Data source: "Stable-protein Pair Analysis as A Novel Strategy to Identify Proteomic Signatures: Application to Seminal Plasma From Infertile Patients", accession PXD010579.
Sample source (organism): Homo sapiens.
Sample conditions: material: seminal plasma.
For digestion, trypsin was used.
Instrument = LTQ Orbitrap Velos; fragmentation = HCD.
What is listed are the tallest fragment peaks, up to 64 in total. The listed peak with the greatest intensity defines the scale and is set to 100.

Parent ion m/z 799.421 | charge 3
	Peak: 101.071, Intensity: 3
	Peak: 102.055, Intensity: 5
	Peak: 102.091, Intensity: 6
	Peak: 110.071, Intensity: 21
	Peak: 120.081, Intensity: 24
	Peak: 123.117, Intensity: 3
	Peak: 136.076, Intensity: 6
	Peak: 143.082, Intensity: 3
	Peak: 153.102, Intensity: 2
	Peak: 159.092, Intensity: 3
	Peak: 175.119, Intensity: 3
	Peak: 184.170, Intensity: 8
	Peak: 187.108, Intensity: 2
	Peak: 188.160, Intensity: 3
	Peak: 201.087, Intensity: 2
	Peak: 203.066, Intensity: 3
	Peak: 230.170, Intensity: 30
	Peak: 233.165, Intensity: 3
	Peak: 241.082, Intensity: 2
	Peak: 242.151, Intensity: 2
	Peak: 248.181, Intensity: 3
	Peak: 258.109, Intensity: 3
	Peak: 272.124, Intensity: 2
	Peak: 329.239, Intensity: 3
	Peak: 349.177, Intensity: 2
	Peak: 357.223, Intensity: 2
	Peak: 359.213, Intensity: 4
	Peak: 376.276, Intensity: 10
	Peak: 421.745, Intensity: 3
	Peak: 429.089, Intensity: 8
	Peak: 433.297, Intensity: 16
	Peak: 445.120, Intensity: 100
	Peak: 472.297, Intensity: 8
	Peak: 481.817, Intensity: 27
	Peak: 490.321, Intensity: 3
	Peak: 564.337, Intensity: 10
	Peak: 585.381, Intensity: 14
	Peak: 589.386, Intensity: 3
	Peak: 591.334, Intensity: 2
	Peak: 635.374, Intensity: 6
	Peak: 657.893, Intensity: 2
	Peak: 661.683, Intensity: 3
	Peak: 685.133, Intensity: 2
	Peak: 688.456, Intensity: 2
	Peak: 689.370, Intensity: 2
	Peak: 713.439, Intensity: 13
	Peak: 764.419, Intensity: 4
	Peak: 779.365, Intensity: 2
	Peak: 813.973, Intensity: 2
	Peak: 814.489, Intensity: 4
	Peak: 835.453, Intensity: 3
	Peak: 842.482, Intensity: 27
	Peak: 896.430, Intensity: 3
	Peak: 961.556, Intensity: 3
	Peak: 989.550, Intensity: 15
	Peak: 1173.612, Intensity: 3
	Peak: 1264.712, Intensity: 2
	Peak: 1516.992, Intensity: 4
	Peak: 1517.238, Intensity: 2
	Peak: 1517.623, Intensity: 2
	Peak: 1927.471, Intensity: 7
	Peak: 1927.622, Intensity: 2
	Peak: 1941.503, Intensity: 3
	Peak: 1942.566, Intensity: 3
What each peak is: y1 (376.276), y2 (433.297), y3 (564.337), y4 (635.374), y5 (764.419), y6 (835.453), b1 (359.213), b2 (472.297), b3 (585.381), b4 (713.439), b5 (842.482), b6 (989.550), a5 (814.489), a6 (961.556), internal DAA (258.109), internal AAE (272.124), immonium Q (101.071), immonium E (102.055), immonium F (120.081), cleaved tag (230.170)
Candidates:
1) [TMT6plex]-ELLQEFIDSDAAAEAMGK[TMT6plex] (confidence 0.99)
Modifications: a TMT 6/10/11-plex tag on the N-terminus and a TMT 6/10/11-plex tag on K18
Molecular formula: C99[13C]8H172N22[15N]2O35S
Backbone bonds with an ion: 12 of 17
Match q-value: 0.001
Source protein: Mammaglobin-B (SCGB2A1, O75556)
Location: 44-61
Species: Homo sapiens
Residues whose order the peaks leave open: I7-A12